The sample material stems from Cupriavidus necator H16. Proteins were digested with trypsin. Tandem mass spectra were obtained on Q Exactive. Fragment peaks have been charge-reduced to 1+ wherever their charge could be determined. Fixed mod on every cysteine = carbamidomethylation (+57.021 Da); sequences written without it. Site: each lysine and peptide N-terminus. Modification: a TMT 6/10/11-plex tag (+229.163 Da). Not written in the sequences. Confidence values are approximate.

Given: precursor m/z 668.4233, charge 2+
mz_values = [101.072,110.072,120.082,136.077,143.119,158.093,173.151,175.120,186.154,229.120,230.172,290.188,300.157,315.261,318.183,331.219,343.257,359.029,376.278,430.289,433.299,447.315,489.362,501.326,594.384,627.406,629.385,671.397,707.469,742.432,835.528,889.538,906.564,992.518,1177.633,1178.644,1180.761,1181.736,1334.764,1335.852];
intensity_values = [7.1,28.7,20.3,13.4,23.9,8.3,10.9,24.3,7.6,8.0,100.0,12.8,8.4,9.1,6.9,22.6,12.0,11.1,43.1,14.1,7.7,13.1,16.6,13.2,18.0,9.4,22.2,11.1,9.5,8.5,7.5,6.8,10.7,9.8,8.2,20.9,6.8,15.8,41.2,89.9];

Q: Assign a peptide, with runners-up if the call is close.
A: TVAQIFAK (0.99)

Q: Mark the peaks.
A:
m/z 101.072: imm Q
m/z 120.082: imm F
m/z 230.172: cleaved tag
m/z 331.219: b1+
m/z 376.278: y1+
m/z 430.289: b2+
m/z 447.315: y2+
m/z 501.326: b3+
m/z 594.384: y3+
m/z 629.385: b4+
m/z 707.469: y4+
m/z 835.528: y5+
m/z 889.538: b6+
m/z 906.564: y6+
m/z 1335.852: prec+

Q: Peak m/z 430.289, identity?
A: Peak at m/z 430.289, assigned b2+: the first 2 residues (TV), charge 1+.

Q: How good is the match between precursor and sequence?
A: We calculate m/z 668.4237, so the error is -0.5 ppm.

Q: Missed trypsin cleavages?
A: Zero missed sites.